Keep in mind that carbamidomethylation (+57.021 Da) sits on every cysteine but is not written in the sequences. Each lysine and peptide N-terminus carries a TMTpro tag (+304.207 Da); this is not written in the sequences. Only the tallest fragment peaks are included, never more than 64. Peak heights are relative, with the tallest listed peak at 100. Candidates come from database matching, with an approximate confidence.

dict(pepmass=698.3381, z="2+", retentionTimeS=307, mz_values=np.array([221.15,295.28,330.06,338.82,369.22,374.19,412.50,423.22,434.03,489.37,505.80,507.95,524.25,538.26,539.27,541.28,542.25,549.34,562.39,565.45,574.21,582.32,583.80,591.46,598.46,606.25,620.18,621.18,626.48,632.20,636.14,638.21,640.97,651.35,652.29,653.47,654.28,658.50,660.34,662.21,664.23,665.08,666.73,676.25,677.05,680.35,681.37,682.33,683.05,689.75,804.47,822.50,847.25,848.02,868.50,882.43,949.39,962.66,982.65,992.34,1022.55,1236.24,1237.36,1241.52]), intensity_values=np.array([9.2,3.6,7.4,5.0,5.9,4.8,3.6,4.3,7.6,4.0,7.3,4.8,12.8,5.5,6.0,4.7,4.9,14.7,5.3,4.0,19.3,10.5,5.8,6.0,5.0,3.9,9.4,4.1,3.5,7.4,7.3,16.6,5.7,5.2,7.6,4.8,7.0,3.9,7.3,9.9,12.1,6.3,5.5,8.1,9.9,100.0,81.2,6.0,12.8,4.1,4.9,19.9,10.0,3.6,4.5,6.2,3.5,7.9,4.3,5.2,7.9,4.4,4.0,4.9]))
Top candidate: EDGTDAEQAR
Confidence in the match: fairly high, 90%
Mods: only the fixed ones
Precursor error: +1.3 ppm
Bond coverage: 4 of 9
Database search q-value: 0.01
Source protein: Transport and Golgi organization protein 1 homolog (Mia3, Q8BI84)
Location: 661-670
Neutral mass: 1394.662 Da
Stretches of unproven order: E1-D2, T4-D5, A6-E7, Q8-R10
Explained peaks: y3 (374.19), b2 (549.34), y5 (574.21), b3 (606.25), b5-H2O (804.47), b5 (822.50), y8 (847.25), b7 (1022.55)

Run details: Sample organism: Mus musculus. Sample conditions: material: liver; mixed channels: liver from 8 mouse strains (129S1/SvImJ, A/J, C57BL/6J, CAST/EiJ, NOD/ShiLtJ, NZO/HlLtJ, PWK/PhJ, WSB/EiJ). Proteolysis: trypsin. Acquisition details: instrument Orbitrap Eclipse, fragmentation CID. The fragment scans are low resolution (about ±0.5 m/z).